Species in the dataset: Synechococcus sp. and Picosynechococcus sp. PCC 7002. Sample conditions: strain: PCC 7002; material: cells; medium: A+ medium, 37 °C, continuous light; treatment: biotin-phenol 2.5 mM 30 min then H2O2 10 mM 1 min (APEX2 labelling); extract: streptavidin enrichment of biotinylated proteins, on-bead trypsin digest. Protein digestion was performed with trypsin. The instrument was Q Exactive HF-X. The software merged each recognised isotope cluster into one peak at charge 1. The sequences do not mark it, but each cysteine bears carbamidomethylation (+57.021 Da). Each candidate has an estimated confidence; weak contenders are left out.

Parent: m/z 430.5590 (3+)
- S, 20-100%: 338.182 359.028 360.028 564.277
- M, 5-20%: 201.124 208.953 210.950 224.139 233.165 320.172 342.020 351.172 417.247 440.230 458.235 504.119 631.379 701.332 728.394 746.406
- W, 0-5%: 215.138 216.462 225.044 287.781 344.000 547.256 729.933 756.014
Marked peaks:
- y4, 564.28
- y2, 338.18
- y5²⁺, 351.17
- y5, 701.33
- b2-H2O, 224.14
- y2-H2O, 320.17
- b4-H2O, 458.24
- y4-NH3, 547.26
Suggested sequence: QLFSIHPEYR
ID confidence: 90%
Formula: C60H88N16O16 | Calculated mass: 1288.6564 Da | Mass error: -1.0 ppm | Matched intensity: 33% | Bonds covered: 3 of 9 | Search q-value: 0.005 | Protein match: Allophycocyanin subunit alpha-B (apcD, O68966) | Precursor neutral mass: 1288.655 Da | Order not shown by the fragments: Q1-I5, P7-E8, Y9-R10